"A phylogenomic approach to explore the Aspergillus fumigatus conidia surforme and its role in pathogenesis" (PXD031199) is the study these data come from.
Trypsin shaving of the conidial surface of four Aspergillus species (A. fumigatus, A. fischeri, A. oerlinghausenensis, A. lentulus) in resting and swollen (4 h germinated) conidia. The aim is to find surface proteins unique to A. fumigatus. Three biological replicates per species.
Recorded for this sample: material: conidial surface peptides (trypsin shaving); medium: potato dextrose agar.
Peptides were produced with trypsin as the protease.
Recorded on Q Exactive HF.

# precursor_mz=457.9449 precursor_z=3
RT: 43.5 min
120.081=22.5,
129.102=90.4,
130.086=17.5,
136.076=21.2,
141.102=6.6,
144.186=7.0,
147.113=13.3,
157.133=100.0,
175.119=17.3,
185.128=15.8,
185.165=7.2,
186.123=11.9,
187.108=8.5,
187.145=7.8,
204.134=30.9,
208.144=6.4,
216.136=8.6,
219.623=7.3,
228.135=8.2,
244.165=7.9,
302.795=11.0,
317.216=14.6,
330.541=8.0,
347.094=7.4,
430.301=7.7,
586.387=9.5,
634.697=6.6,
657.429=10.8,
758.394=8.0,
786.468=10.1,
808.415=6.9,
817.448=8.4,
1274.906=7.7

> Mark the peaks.
- 157.13: a(2)
- 129.10: y(1)-H2O
- 204.13: y(2)
- 130.09: y(1)-NH3
- 185.13: b(2)
- 317.22: y(3)
- 147.11: y(1)
- 186.12: y(2)-H2O
- 657.43: y(7)
- 786.47: y(8)
- 586.39: y(6)
- 187.11: y(2)-NH3
- 228.14: AGV internal
- 430.30: y(4)

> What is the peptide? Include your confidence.
AIVSSKEAGVIIGK
Confidence in the match: 99%

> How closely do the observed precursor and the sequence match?
Theory gives m/z 457.9450; the error is then -0.3 ppm.